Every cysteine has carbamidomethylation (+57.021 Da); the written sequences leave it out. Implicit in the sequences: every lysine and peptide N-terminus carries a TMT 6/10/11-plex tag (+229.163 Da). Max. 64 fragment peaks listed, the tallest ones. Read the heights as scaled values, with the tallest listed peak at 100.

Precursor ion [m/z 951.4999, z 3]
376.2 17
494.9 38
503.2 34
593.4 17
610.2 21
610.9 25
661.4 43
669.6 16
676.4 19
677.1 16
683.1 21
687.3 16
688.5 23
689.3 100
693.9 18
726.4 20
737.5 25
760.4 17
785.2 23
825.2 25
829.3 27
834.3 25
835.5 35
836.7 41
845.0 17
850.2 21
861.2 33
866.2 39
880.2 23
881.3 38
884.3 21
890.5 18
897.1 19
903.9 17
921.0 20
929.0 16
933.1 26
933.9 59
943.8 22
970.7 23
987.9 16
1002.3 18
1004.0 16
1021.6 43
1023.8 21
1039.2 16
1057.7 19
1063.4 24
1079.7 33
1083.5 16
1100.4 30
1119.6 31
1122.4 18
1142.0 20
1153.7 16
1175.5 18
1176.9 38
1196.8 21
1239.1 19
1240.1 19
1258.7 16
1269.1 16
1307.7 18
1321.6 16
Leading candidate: no confident match

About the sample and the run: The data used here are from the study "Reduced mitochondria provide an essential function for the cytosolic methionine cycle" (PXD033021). Sample species: Paratrimastix pyriformis. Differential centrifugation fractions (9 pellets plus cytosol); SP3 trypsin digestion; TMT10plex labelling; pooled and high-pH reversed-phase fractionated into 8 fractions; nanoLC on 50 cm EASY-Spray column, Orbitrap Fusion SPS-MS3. The sample: material: cells; tmt channels: differential centrifugation subcellular fractions (LOPIT). Digested with trypsin. How were the spectra acquired? On Orbitrap Fusion, using CID. Expect fragment mass errors of up to 0.5 m/z.